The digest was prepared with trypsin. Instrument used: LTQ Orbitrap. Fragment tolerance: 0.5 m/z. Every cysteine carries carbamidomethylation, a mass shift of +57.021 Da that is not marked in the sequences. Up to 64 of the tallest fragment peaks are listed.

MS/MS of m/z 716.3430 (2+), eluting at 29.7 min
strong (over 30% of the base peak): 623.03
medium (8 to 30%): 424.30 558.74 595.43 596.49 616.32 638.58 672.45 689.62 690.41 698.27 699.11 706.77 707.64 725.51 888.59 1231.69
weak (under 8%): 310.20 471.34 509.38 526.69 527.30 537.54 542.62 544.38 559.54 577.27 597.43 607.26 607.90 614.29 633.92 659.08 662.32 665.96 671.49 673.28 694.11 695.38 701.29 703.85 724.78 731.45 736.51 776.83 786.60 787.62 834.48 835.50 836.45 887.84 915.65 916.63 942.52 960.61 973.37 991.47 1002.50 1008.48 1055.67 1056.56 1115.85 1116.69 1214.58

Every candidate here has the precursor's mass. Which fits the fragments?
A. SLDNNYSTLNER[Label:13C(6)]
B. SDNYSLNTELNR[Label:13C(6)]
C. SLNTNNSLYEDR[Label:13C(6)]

Choose A, SLDNNYSTLNER[Label:13C(6)]. Matched b and y ions by option: 15 for A, 5 for B and 6 for C.

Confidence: 99%
Peak identities: y2 at 310.20, y3 at 424.30, y4 at 537.54, y5 at 638.58, y6 at 725.51, y7 at 888.59, y8 at 1002.50, y9 at 1116.69, y9^2 at 558.74, y10 at 1231.69, y10^2 at 616.32, b5 at 544.38, b9 at 1008.48, y10-NH3 at 1214.58, b5-NH3 at 527.30, b9-NH3 at 991.47